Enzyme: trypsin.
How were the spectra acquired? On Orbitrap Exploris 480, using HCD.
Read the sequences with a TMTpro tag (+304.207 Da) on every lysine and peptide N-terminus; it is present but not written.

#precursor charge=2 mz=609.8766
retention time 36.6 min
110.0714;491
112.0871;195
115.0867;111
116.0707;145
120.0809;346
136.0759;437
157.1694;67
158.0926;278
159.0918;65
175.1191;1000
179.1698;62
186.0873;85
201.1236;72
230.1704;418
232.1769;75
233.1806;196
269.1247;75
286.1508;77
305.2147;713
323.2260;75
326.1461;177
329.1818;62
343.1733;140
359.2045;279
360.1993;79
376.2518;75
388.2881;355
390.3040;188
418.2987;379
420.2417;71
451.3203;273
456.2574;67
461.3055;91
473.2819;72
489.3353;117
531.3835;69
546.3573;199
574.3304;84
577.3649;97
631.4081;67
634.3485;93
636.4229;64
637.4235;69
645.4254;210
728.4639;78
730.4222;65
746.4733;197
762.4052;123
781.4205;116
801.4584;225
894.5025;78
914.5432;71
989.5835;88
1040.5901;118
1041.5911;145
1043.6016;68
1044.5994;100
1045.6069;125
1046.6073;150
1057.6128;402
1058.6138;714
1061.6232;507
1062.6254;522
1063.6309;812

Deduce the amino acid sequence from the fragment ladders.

The precursor m/z of 609.8766 at charge 2+ translates to a neutral mass of 1217.739 Da.

The y ions, taken from the C-terminus, build up from water plus a proton (19.018):
y1 175.1191: +156.1013 = R
y3 360.1993: +185.0802 = a gap, perhaps A + N, or G + Q
y4 473.2819: +113.0826 = L/I
y5 574.3304: +101.0485 = T
y 730.4222: +156.0918 = a gap, perhaps R, or G + V
y 801.4584: +71.0362 = A
What is left from the last y ion to MH+: 417.29 = L/I with the terminal +304.21

Start at 1.007 (a proton) and follow the b series from the N-terminus:
b1 418.2987: +417.2914 = L/I with the terminal +304.21
b2 489.3353: +71.0366 = A
b3 546.3573: +57.0220 = G
b4 645.4254: +99.0681 = V
b5 746.4733: +101.0479 = T

Reading, N- to C-terminus: LAGVTL(185.0802 Da)R (unresolved stretches are given as masses). I and L are not distinguished.

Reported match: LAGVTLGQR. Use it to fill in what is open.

GQ weighs 185.080, for the gap of 185.0802.
Calculated mass 1217.742 Da; observed 1217.739 Da.

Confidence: 99%
Identified fragments: imm R-NH3 (112.0871); y_1-NH3 (158.0926); y_1 (175.1191); y_2-NH3 (286.1508); cleaved tag (305.2147); int. AGVT (329.1818); y_3-NH3 (343.1733); y_3 (360.1993); a_1 (390.3040); b_1 (418.2987); y_4-NH3 (456.2574); y_4 (473.2819); b_2 (489.3353); b_3 (546.3573); y_5 (574.3304); b_4 (645.4254); b_5-H2O (728.4639); y_7 (730.4222); b_5 (746.4733); y_8 (801.4584)